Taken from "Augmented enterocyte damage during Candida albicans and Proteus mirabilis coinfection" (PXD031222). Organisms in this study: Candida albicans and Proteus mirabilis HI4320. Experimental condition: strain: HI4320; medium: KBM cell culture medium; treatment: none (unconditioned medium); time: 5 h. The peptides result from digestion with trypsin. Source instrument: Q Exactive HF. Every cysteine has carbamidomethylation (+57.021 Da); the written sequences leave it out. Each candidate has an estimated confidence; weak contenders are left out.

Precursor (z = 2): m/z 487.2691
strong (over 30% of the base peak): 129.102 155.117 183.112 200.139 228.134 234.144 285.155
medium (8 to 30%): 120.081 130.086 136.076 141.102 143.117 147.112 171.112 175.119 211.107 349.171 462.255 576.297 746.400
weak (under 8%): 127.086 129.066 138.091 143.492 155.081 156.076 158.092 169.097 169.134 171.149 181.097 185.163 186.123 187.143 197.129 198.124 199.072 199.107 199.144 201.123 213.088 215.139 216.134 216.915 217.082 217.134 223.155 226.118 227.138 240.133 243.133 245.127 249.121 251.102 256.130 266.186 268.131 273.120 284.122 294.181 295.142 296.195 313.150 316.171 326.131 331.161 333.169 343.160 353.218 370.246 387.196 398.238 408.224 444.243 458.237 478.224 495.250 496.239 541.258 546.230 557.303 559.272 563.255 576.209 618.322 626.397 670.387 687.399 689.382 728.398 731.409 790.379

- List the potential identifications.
  1. NIGINLDSK (very strong)

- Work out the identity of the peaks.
  129.102 is y1-H2O, 130.086 is y1-NH3, 143.117 is int. IG-CO, 147.112 is y1, 171.112 is int. IG, 200.139 is a2, 211.107 is b2-NH3, 216.134 is y2-H2O, 228.134 is b2, 234.144 is y2, 268.131 is b3-NH3, 285.155 is b3, 331.161 is y3-H2O, 343.160 is int. NLD, 349.171 is y3, 370.246 is a4, 398.238 is b4, 444.243 is y4-H2O, 462.255 is y4, 495.250 is b5-NH3, 559.272 is y5-NH3, 576.297 is y5, 689.382 is y6, 728.398 is y7-H2O, 746.400 is y7